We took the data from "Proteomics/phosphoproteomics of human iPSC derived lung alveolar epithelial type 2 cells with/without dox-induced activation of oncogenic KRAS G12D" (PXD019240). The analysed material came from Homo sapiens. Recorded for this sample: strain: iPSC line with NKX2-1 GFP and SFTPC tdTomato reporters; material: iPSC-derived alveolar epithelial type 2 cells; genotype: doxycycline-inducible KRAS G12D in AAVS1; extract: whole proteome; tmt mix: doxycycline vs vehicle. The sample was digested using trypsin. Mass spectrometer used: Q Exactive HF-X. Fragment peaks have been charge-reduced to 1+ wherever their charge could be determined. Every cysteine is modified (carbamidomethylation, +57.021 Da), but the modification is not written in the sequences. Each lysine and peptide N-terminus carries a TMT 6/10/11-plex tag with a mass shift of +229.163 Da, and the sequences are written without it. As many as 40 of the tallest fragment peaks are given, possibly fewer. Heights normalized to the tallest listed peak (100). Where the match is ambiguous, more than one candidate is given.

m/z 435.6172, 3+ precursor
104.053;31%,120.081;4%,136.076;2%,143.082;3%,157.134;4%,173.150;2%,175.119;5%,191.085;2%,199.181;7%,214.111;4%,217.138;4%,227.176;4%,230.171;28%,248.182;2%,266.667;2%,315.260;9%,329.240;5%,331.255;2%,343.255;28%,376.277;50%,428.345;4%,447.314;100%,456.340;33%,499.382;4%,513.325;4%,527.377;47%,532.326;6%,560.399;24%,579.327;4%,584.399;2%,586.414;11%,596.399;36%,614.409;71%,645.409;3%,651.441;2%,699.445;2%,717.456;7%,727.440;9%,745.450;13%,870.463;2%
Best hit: LLASMLAK
Chance of being right: 99%
Modified residues: only the fixed ones
Elemental formula: C54[13C]8H111N11[15N]2O14S
Calculated monoisotopic mass: 1303.8303 Da
Error: -0.4 ppm
Share of listed intensity explained: 87%
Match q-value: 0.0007
Taxon: Homo sapiens
Precursor neutral mass: 1303.830 Da
Residues the ladder does not order: none
Identified fragments: {"y2": 447.314, "b4": 614.409, "y1": 376.277, "b3": 527.377, "b4-H2O": 596.399, "b2": 456.340, "imm M": 104.053, "tag ion": 230.171, "b1": 343.255, "y3": 560.399, "b5": 745.450, "a4": 586.414, "a1": 315.260, "b5-H2O": 727.440, "a5": 717.456, "a3": 499.382, "a2": 428.345}